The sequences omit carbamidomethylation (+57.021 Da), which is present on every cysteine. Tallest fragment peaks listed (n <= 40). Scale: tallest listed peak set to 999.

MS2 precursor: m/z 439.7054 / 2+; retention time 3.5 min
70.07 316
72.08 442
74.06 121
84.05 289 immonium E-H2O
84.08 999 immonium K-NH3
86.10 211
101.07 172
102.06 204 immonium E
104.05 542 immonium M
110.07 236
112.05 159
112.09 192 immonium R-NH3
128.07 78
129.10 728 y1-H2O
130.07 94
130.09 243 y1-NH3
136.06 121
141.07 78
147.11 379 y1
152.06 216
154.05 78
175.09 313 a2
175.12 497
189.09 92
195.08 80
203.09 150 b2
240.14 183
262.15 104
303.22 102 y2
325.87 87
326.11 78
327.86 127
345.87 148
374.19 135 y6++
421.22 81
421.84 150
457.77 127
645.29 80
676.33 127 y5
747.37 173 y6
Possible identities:
#1 MAEEDRK (confidence 90%)
Modifications: none; Elemental formula: C34H59N11O14S; Monoisotopic mass: 877.3964 Da; Share of listed intensity explained: 52%; Backbone bonds with an ion: 4 of 6; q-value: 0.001; Taxon: Homo sapiens; Precursor neutral mass: 877.396 Da; Stretches of unproven order: E3-D5

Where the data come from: Derived from Homo sapiens. The sample: treatment: vehicle (DMSO); time: 7 h; method: label-free. Cleaved with trypsin. Ion dissociation was performed by HCD.